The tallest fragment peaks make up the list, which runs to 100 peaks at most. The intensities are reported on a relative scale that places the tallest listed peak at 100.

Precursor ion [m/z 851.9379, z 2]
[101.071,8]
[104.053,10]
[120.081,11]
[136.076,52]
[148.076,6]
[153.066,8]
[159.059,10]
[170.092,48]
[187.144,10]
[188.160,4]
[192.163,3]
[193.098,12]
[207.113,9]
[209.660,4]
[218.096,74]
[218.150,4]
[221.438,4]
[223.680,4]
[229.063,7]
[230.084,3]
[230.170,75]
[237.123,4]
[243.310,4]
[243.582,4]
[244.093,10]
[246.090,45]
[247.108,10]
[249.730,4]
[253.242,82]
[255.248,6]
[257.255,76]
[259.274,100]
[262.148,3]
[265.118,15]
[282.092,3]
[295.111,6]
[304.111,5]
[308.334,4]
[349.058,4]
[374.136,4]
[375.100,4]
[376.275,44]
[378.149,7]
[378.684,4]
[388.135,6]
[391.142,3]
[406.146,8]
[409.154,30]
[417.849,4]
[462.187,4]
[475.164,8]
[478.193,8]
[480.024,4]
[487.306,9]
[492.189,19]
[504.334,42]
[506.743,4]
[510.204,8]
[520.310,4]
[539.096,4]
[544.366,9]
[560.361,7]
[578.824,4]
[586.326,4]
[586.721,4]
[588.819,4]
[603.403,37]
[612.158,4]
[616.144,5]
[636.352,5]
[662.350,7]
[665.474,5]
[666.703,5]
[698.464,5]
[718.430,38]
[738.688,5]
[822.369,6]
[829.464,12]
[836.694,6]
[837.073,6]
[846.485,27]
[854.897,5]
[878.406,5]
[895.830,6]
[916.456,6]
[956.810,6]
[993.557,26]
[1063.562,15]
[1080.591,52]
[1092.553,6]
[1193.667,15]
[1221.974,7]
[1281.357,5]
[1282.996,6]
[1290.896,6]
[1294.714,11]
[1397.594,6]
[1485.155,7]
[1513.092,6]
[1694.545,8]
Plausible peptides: {"NMYTISFQDVQK[TMT6plex]": "99%"}
Mods: a TMT 6/10/11-plex tag on K12
Monoisotopic mass: 1701.8599 Da
Explained intensity: 52%
Backbone bonds with an ion: 10 of 11
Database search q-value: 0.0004
Organism: Mytilus galloprovincialis
Observed mass: 1701.861 Da
Labelled peaks: 101.071 is immonium Q | 104.053 is immonium M | 120.081 is immonium F | 136.076 is immonium Y | 218.096 is a2 | 229.063 is b2-NH3 | 230.170 is cleaved tag | 237.123 is int. YT-CO | 244.093 is int. QD | 246.090 is b2 | 247.108 is int. YT-H2O | 265.118 is int. YT | 295.111 is int. MY | 376.275 is y1 | 391.142 is b3-H2O | 409.154 is b3 | 478.193 is int. SFQD | 487.306 is y2-NH3 | 492.189 is b4-H2O | 504.334 is y2 | 510.204 is b4 | 603.403 is y3 | 718.430 is y4 | 829.464 is y5-NH3 | 846.485 is y5 | 993.557 is y6 | 1063.562 is y7-NH3 | 1080.591 is y7 | 1193.667 is y8 | 1294.714 is y9

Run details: The origin of the sample is Mytilus galloprovincialis. The sample: run type: fraction series; material: gills; mixed conditions: control, solvent control (acetone) and TDCPP 10 µg/L at 7 and 28 days; extract: high pH reversed-phase peptide fraction; fraction: fraction 4. Protein digestion was performed with trypsin. Tandem mass spectra were obtained on LTQ Orbitrap Elite.